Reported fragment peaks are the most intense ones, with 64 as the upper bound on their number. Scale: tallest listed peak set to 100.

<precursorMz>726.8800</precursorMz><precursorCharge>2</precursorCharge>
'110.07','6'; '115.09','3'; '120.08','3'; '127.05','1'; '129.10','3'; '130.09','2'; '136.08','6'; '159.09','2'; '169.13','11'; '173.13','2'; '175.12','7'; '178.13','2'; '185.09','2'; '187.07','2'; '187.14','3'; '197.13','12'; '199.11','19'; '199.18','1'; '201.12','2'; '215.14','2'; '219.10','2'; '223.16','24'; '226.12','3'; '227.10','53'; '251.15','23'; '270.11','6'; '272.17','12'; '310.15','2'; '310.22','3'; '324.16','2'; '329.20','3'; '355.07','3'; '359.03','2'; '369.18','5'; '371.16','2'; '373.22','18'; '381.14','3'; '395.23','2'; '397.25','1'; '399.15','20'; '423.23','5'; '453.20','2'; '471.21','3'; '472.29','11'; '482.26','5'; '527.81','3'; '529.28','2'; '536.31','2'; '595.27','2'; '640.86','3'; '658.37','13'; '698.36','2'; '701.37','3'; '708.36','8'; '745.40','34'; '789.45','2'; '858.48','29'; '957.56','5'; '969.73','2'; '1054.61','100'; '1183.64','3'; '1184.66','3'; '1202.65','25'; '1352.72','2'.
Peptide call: GDPQ[Deamidated]PVISWVTPR
Confidence: confident, 99%
Mods: deamidation on Q4; Calculated mass: 1451.7409 Da; Cleavages seen: 12 of 12; Source protein: Leucine-rich repeat and immunoglobulin-like domain-containing nogo receptor-interacting protein 2 (LINGO2, Q7L985); Measured neutral mass: 1451.745 Da
What each peak is: 159.09: imm W, 169.13: int(PV-28), 173.13: int(IS-28), 175.12: y1, 197.13: int(PV), 199.11: int(TP), 201.12: int(IS), 227.10: int(PQ[Deamidated]), 270.11: b3, 272.17: y2, 310.22: int(PVI), 324.16: int(PQ[Deamidated]P), 371.16: a4, 373.22: y3, 381.14: b4-18, 397.25: int(PVIS), 399.15: b4, 423.23: int(PQ[Deamidated]PV), 472.29: y4, 527.81: y9^2+, 536.31: int(PQ[Deamidated]PVI), 595.27: b6, 640.86: y11^2+, 658.37: y5, 698.36: y12^2+, 708.36: b7, 745.40: y6, 858.48: y7, 957.56: y8, 1054.61: y9, 1183.64: y10

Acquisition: Sample origin: Homo sapiens. The technique used to fragment the peptides was HCD.